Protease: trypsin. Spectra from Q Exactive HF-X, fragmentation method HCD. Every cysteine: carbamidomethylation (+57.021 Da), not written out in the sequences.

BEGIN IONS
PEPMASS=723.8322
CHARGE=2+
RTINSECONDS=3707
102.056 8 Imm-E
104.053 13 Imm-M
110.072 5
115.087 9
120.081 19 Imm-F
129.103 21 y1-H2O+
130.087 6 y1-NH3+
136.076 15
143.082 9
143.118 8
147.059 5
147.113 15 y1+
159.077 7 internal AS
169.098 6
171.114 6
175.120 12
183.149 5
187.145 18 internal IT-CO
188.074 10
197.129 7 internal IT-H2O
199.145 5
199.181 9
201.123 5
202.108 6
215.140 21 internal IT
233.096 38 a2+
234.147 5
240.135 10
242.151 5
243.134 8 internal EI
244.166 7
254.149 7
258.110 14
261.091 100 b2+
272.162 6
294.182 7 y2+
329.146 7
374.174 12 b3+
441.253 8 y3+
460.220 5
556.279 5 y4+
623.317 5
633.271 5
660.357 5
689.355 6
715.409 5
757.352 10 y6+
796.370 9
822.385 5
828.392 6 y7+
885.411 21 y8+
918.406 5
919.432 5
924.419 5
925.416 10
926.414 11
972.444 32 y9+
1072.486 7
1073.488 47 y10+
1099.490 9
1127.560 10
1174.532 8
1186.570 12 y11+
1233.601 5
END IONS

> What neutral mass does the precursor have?
First m/z − 1.00728, then × 2: 1445.650 Da.

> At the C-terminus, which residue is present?
Lysine, symbol K.

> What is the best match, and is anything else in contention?
MEITSGASNDFFK
Est. probability: 99%

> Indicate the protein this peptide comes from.
ATP-dependent zinc metalloprotease FtsH (ftsH, D1J722), residues 524 to 536.